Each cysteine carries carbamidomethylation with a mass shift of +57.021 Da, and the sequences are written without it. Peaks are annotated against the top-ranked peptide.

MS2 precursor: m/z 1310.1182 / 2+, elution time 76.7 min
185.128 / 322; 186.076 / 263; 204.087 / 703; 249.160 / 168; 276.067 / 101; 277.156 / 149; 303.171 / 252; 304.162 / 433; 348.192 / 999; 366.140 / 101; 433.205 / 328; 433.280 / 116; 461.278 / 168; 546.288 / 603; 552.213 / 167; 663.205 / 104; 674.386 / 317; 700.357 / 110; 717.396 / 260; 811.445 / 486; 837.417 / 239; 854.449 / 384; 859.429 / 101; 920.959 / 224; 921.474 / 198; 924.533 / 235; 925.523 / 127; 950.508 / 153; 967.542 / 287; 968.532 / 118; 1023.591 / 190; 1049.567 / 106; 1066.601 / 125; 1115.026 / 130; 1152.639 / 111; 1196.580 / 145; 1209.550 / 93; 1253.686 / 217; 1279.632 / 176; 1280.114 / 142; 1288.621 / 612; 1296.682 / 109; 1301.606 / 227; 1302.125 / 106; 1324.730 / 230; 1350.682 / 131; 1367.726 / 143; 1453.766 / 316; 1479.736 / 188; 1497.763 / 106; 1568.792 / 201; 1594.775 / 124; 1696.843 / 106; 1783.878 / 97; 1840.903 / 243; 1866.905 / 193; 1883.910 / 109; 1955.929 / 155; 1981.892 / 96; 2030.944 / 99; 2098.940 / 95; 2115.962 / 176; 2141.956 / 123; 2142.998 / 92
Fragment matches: no assignments
Putative peptide: none found
Precursor neutral mass: 2618.222 Da

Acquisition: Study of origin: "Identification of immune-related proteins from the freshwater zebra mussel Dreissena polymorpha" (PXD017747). In terms of species, the sample is from Dreissena polymorpha. Cleaved with trypsin. Note that the instrument was Q Exactive HF.